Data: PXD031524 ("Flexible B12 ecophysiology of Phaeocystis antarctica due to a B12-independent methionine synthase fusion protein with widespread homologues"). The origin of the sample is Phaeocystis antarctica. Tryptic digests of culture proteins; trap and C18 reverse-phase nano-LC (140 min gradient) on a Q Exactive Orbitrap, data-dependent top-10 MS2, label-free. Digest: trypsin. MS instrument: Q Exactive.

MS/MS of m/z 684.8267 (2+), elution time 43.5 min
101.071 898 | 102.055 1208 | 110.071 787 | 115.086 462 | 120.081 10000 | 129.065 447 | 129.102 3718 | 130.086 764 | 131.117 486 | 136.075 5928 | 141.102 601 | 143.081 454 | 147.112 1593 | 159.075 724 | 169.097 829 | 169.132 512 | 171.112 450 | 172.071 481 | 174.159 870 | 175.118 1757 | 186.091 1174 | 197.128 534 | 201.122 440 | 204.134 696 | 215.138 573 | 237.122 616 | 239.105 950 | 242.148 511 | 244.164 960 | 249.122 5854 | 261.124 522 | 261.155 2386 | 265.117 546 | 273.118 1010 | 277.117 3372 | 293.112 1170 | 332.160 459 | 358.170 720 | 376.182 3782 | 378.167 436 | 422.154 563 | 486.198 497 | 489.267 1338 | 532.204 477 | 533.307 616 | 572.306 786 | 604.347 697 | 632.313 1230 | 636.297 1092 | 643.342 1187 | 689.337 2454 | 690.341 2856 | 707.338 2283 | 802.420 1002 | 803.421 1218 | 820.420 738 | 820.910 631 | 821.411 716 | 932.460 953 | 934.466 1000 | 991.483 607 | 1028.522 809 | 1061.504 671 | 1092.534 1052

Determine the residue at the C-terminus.
Lysine, K.

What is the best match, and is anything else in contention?
FETGNLAM[+15.9949]IN[+0.9840]GGK
Probability: 0.99
Next best: none close

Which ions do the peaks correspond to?
120.081,imm(F)
249.122,a2
376.182,y4
129.102,y1-H2O
277.117,b2
261.155,y3
707.338,y7
147.112,y1
489.267,y5
102.055,imm(E)
643.342,y7-CH4SO
636.297,y6
1092.534,y11
273.118,int. TGN
934.466,y9
572.306,y6-CH4SO
130.086,y1-NH3
820.420,y8
159.075,int. TG
358.170,y4-H2O
204.134,y2
991.483,y10
261.124,int. M[+15.9949]I
172.071,int. GN
532.204,b5-NH3
378.167,b3

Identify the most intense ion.
That's imm(F) at m/z 120.081, in other words the immonium ion of phenylalanine.

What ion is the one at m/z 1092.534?
At m/z 1092.534: y11, corresponding to the last 11 residues (TGNLAMINGGK), charge 1+.

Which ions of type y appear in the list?
y1, y2, y3, y4, y5, y6, y7, y8, y9, y10 and y11.

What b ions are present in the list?
b2 and b3.